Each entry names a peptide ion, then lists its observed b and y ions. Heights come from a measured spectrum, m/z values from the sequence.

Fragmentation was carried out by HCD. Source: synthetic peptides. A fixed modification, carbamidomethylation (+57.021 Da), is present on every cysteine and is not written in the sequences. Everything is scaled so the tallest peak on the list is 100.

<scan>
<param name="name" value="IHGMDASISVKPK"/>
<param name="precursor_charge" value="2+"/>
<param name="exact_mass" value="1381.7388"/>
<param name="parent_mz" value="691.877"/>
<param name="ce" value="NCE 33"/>
<mass>147.11 244.17 251.15 308.17 372.26 439.21 554.24 625.28 635.33 712.31 825.39 829.51 944.54 1075.58 1132.60 1139.59</mass>
<I>14 88 100 18 20 6 7 10 93 13 8 11 16 15 91 9</I>
<annotation>"y1" "y2" "b2" "b3" "y3" "b4" "b5" "b6" "y12++" "b7" "b8" "y8" "y9" "y10" "y11" "b11"</annotation>
</scan>

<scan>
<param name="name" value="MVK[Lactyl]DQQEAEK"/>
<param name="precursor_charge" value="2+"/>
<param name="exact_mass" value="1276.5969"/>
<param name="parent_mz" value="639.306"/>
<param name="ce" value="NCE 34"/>
<mass>147.11 231.12 276.16 347.19 431.23 476.24 524.25 573.79 604.29 732.35 847.38 931.42 1047.50 1146.56</mass>
<I>21 21 9 16 13 11 15 8 13 19 71 3 100 14</I>
<annotation>"y1" "b2" "y2" "y3" "b3" "y4" "y8++" "y9++" "y5" "y6" "y7" "b7" "y8" "y9"</annotation>
</scan>

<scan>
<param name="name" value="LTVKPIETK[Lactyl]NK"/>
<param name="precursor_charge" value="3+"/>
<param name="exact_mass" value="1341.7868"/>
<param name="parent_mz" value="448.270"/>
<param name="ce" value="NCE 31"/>
<mass>131.08 147.11 215.14 261.16 281.66 314.21 346.18 442.30 451.25 461.27 515.30 562.32 564.83 615.36 652.44 691.36 781.48 804.45 901.50 1029.59</mass>
<I>4 45 22 15 1 1 2 2 21 13 36 22 11 32 2 15 2 3 100 7</I>
<annotation>"y2++" "y1" "b2" "y2" "y4++" "b3" "y5++" "b4" "y7++" "y3" "y8++" "y4" "y9++" "y10++" "b6" "y5" "b7" "y6" "y7" "y8"</annotation>
</scan>

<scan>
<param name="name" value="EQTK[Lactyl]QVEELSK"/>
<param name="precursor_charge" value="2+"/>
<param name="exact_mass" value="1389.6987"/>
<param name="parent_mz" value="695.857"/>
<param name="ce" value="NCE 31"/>
<mass>147.11 234.14 258.11 347.23 359.16 476.27 516.78 559.27 567.31 605.31 687.33 704.38 786.40 832.44 1032.56 1044.48 1133.60</mass>
<I>89 76 28 41 16 35 19 2 20 81 3 78 3 100 36 1 63</I>
<annotation>"y1" "y2" "b2" "y3" "b3" "y4" "y8++" "b4" "y9++" "y5" "b5" "y6" "b6" "y7" "y8" "b8" "y9"</annotation>
</scan>

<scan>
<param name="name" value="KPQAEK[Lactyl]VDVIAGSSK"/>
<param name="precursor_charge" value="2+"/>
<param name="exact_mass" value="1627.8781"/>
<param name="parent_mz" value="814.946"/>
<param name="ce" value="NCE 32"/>
<mass>147.11 226.15 234.14 321.18 331.20 354.21 378.20 425.25 449.24 534.29 554.29 562.32 654.86 661.39 698.38 702.37 741.89 750.90 754.41 776.41 875.48 968.50 1067.57 1075.60 1180.66 1204.64 1275.68 1403.74 1482.78 1500.79</mass>
<I>96 71 57 88 5 21 94 14 100 19 39 19 33 27 15 94 30 90 7 50 27 53 95 26 33 10 36 10 9 34</I>
<annotation>"y1" "b2" "y2" "y3" "y7++" "b3" "y4" "b4" "y5" "b9++" "b5" "y6" "b12++" "y7" "b13++" "y13++" "b14++" "y14++" "b6" "y8" "y9" "b8" "b9" "y10" "b10" "y11" "y12" "y13" "b14" "y14"</annotation>
</scan>

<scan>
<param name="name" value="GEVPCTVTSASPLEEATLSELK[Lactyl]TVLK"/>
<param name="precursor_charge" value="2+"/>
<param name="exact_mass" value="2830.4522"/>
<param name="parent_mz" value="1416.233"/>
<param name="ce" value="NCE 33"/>
<mass>147.11 187.07 260.20 286.14 383.19 460.31 660.43 773.51 902.56 989.59 1102.67 1203.72 1274.76 1742.98 1830.01 1901.05</mass>
<I>84 37 45 46 21 53 50 56 25 89 32 30 37 100 59 26</I>
<annotation>"y1" "b2" "y2" "b3" "b4" "y4" "y5" "y6" "y7" "y8" "y9" "y10" "y11" "y15" "y16" "y17"</annotation>
</scan>

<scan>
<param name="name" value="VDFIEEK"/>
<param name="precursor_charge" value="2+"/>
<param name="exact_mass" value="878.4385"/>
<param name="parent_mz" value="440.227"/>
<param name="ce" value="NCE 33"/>
<mass>147.11 215.10 276.16 333.18 362.17 405.20 518.28 665.35 780.38</mass>
<I>50 39 58 100 15 34 22 14 11</I>
<annotation>"y1" "b2" "y2" "y5++" "b3" "y3" "y4" "y5" "y6"</annotation>
</scan>

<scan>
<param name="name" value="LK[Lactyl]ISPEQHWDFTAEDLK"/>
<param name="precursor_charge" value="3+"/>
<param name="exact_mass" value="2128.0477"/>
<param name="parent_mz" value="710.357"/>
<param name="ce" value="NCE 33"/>
<mass>147.11 260.20 314.21 375.22 427.29 504.27 514.32 575.30 631.30 676.35 695.33 740.42 759.85 808.37 823.42 851.89 908.43 938.45 1008.49 1124.53 1261.58 1389.64 1518.69 1615.74</mass>
<I>48 50 100 39 11 7 4 11 9 10 8 4 7 79 16 57 25 33 8 39 31 4 6 5</I>
<annotation>"y1" "y2" "b2" "y3" "b3" "y4" "b4" "y5" "y10++" "y6" "y11++" "b6" "y12++" "y13++" "y7" "y14++" "y15++" "y8" "y16++" "y9" "y10" "y11" "y12" "y13"</annotation>
</scan>